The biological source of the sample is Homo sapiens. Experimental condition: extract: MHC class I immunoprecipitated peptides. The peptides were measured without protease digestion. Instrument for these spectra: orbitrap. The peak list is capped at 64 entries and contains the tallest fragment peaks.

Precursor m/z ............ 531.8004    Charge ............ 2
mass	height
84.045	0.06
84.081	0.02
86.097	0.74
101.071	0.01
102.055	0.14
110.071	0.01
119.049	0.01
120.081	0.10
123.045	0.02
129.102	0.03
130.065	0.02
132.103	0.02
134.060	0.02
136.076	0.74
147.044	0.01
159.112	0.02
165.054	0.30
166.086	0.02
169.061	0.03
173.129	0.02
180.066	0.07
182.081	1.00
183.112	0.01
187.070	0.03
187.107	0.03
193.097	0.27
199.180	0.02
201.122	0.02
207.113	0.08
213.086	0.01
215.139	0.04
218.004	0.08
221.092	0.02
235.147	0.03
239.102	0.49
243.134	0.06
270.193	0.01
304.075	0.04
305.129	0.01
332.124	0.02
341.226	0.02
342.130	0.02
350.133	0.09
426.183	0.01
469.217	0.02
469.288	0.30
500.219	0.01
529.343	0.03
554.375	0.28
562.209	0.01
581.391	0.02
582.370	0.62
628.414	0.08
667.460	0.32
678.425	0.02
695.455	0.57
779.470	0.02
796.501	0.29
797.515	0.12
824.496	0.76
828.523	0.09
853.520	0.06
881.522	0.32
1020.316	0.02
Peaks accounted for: y_1 = 182.081, y_2 = 239.102, b_2 = 270.193, b_3 = 341.226, b_4 = 469.288, b_4++ = 235.147, b_5 = 582.370, b_6 = 695.455, b_7 = 824.496, b_8 = 881.522, y_2-H2O = 221.092, y_3-H2O = 350.133, b_6-NH3 = 678.425, a_5 = 554.375, a_6 = 667.460, a_7 = 796.501, a_8 = 853.520, int(EG-H2O) = 169.061, int(EG) = 187.070, int(LE-CO) = 215.139, int(LE) = 243.134, immonium E-H2O = 84.045, immonium L/I = 86.097, immonium Q = 101.071, immonium E = 102.055, immonium Y = 136.076
Call: RLAQLLEGY (99%)
Formula: C48H79N13O14
Intensity explained: 80%
Bond coverage: 7 of 8
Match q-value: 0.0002
Precursor neutral mass: 1061.586 Da